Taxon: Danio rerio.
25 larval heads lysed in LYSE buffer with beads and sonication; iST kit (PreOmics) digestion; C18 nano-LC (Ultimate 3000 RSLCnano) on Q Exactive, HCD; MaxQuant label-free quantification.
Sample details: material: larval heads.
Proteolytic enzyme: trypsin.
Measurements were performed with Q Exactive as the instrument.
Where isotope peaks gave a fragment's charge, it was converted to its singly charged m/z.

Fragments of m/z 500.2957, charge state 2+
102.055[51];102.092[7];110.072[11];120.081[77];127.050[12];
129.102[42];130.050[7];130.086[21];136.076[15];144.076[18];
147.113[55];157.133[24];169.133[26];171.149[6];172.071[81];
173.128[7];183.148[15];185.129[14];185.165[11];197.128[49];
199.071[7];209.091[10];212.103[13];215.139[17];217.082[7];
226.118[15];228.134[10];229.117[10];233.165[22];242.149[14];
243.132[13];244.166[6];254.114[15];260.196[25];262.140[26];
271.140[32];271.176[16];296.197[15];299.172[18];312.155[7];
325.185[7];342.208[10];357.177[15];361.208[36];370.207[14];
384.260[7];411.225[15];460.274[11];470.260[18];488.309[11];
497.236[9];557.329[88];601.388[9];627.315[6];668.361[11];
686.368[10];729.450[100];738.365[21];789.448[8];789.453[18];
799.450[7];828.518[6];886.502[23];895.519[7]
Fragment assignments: 147.113 (y1), 260.196 (y2), 488.309 (y4), 601.388 (y5), 729.450 (y7), 828.518 (y8), 172.071 (b2), 271.140 (b3), 627.315 (b7), 129.102 (y1-H2O), 130.086 (y1-NH3), 254.114 (b3-NH3), 144.076 (a2), 228.134 (int(VGA)), 242.149 (int(GAL)), 357.177 (int(GALD))
Possible identities:
* NGVGALDLLK (prob. 99%)
Modifications: none | Chemical formula: C44H78N12O14 | Cleavages seen: 7 of 9 | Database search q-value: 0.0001 | Neutral mass: 998.577 Da | Order taken from the database: N1-G2, G4-A5